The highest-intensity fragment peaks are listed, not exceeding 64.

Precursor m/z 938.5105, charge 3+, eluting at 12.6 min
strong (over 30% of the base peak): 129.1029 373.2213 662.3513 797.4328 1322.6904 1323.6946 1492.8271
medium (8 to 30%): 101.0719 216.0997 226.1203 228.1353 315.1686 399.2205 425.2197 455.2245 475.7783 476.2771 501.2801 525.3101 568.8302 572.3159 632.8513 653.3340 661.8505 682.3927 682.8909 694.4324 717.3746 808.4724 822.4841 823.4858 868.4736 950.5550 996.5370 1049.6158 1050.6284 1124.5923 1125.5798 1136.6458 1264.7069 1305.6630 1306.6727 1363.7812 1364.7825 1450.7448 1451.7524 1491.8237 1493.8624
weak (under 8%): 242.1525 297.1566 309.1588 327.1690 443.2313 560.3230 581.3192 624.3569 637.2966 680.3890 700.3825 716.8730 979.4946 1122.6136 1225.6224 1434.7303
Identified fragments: 101.0719 = imm Q | 216.0997 = internal-SQ | 226.1203 = internal-PQ | 228.1353 = internal-QV | 242.1525 = b3 | 297.1566 = internal-QAP | 309.1588 = internal-QPT-H2O | 315.1686 = internal-QVS | 327.1690 = internal-QPT | 373.2213 = y3 | 399.2205 = y7++ | 425.2197 = internal-QQAP | 443.2313 = internal-QQVS | 455.2245 = internal-QPTQ | 475.7783 = b9++ | 501.2801 = y4 | 525.3101 = b10++ | 560.3230 = b11-NH3++ | 568.8302 = b11++ | 572.3159 = y5 | 624.3569 = b12-NH3++ | 632.8513 = b12++ | 653.3340 = y12-NH3++ | 661.8505 = y12++ | 662.3513 = y12++ M+1 | 682.3927 = b13++ | 682.8909 = b13++ M+1 | 694.4324 = b7 | 700.3825 = y6 | 716.8730 = y13-H2O++ | 717.3746 = y13-NH3++ | 797.4328 = y7 | 822.4841 = b8 | 868.4736 = y8 | 950.5550 = b9 | 979.4946 = y9-NH3 | 996.5370 = y9 | 1049.6158 = b10 | 1050.6284 = b10 M+1 | 1124.5923 = y10 | 1136.6458 = b11 | 1225.6224 = y11 | 1264.7069 = b12 | 1305.6630 = y12-NH3 | 1306.6727 = y12-NH3 M+1 | 1322.6904 = y12 | 1323.6946 = y12 M+1 | 1363.7812 = b13 | 1364.7825 = b13 M+1 | 1450.7448 = y13 | 1451.7524 = y13 M+1 | 1491.8237 = b14 | 1492.8271 = b14 M+1
Ranking:
1) AAVKPQVQQVSQVQPTQQAPQAQPTR	0.99
Chemical formula: C120H201N39O39
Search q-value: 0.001
Protein: Translation initiation factor IF-3 (infC, A0A8S0XAJ7)
Residues: 151-176
Species: Acididesulfobacillus acetoxydans
Specificity: one end was not made by the enzyme
Order taken from the database: A1-V3, K4-V7, P24-R26

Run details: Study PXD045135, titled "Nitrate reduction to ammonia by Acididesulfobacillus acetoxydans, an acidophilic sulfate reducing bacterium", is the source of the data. The sample is from Acididesulfobacillus acetoxydans. Recorded for this sample: strain: DSM 29876; material: cells; medium: anoxic basal medium with glycerol and yeast extract; time: mid-exponential phase; treatment: nitrate as electron acceptor (20 mM nitrate). Digestion: trypsin. These are HCD spectra acquired on Orbitrap Exploris 480.